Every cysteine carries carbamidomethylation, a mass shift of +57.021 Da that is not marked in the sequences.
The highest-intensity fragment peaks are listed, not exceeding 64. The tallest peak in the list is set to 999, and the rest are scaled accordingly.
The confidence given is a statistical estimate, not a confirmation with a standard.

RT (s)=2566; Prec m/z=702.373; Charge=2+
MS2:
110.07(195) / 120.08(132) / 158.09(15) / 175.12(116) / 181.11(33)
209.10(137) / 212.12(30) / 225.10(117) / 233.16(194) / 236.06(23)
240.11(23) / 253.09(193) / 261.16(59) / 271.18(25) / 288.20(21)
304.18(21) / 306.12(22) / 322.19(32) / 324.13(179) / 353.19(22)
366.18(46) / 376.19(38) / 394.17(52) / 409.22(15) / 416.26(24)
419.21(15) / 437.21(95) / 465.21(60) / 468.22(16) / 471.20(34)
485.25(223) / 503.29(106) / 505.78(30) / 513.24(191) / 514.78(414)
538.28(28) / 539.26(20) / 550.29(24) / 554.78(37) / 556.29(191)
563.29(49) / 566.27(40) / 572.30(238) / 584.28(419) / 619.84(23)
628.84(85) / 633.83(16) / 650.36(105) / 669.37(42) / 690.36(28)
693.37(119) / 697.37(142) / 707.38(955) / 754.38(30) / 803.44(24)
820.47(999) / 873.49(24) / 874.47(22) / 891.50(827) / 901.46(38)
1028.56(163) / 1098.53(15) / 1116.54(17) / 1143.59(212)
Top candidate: FLDHAIGFSQLR (almost certain)
Theoretical neutral mass: 1402.7357 Da | Backbone bonds with an ion: 11 of 11
Explained peaks: 110.07 -> immonium H, 120.08 -> immonium F, 158.09 -> y1-NH3, 175.12 -> y1, 181.11 -> int. HA-CO, 209.10 -> int. HA, 225.10 -> int. DH-CO, 233.16 -> a2, 253.09 -> int. DH, 261.16 -> b2, 271.18 -> y2-NH3, 288.20 -> y2, 322.19 -> int. HAI, 324.13 -> int. DHA, 366.18 -> int. LDH, 376.19 -> b3, 416.26 -> y3, 437.21 -> int. LDHA, 485.25 -> a4, 503.29 -> y4, 505.78 -> y9-H2O(2+), 513.24 -> b4, 514.78 -> y9(2+), 556.29 -> a5, 563.29 -> y10-H2O(2+), 566.27 -> b5-H2O, 572.30 -> y10(2+), 584.28 -> b5, 619.84 -> y11-H2O(2+), 628.84 -> y11(2+), 650.36 -> y5, 669.37 -> a6, 690.36 -> y6-NH3, 693.37 -> p-H2O(2+), 697.37 -> b6, 707.38 -> y6, 754.38 -> b7, 803.44 -> y7-NH3, 820.47 -> y7, 873.49 -> y8-H2O, 874.47 -> y8-NH3, 891.50 -> y8, 901.46 -> b8, 1028.56 -> y9, 1098.53 -> b10-H2O, 1116.54 -> b10, 1143.59 -> y10

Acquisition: The technique used to fragment the peptides was HCD. No biological sample was used; the peptides were synthesised.